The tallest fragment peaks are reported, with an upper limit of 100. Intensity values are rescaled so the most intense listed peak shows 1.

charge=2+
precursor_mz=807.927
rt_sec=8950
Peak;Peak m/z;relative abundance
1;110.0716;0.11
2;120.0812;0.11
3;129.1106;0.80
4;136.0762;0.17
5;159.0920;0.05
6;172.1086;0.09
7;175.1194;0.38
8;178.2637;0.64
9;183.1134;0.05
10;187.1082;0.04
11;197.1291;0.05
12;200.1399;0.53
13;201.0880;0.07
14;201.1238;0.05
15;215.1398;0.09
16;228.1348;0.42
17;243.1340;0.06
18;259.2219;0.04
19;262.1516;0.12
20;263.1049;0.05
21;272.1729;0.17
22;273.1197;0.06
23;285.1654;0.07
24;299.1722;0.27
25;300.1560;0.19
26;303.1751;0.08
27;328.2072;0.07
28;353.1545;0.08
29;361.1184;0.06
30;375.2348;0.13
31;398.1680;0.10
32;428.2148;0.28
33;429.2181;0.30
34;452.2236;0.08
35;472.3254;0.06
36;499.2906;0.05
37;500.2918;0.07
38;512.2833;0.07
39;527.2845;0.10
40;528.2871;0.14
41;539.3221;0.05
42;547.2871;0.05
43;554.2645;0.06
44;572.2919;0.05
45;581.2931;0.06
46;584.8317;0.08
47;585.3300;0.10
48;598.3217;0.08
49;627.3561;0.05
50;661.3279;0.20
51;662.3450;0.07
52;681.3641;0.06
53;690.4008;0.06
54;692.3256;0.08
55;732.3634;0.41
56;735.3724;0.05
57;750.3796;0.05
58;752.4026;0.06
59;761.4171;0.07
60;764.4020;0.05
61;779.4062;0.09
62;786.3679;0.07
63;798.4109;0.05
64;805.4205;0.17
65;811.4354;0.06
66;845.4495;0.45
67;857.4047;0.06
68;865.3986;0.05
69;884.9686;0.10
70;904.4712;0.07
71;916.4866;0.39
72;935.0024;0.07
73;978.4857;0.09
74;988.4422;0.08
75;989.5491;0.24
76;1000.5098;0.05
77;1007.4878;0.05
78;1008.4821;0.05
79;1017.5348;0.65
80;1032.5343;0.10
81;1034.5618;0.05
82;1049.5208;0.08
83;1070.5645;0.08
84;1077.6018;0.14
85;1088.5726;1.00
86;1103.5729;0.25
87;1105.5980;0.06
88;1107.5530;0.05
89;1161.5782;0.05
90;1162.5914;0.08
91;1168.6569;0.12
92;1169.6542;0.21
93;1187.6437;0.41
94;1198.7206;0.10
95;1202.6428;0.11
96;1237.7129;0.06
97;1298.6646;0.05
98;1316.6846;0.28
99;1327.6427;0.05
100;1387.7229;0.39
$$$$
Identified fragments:
y1	175.1194
y2	262.1516
y3	375.2348
y5	547.2871
y6	661.3279
y7	732.3634
y8	845.4495
y9	916.4866
y10	1017.5348
y11	1088.5726
y12	1187.6437
y13	1316.6846
y14	1387.7229
b2	228.1348
b3	299.1722
b4	428.2148
b5	527.2845
b6	598.3217
y10-NH3	1000.5098
y11-H2O	1070.5645
y13-H2O	1298.6646
b6-NH3	581.2931
b7-H2O	681.3641
b8-H2O	752.4026
a2	200.1399
a5	499.2906
int(LS-H2O)	183.1134
int(AE)	201.0880
int(LS)	201.1238
int(AEV)	300.1560
Suggested sequence: NIAEVATAIANGDLSR
How sure: confident
PTMs: none
Molecular formula: C67H115N21O25
Backbone bonds with an ion: 13 of 15
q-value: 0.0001
From protein: histidine kinase (RHE_PF00265, Q2JZ31)
Location: 866-881
Residues the ladder does not order: N1-I2, G12-D13

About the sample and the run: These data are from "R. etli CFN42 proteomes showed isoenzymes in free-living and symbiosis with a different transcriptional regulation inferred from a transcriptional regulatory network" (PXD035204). Sample origin: Rhizobium etli CFN 42. Sample details: strain: CFN42; material: free-living cells; setting: free-living culture; time: 6 h growth; medium: minimal medium with ammonium chloride and succinate. The protease here was trypsin. Instrument: LTQ; fragmentation: HCD.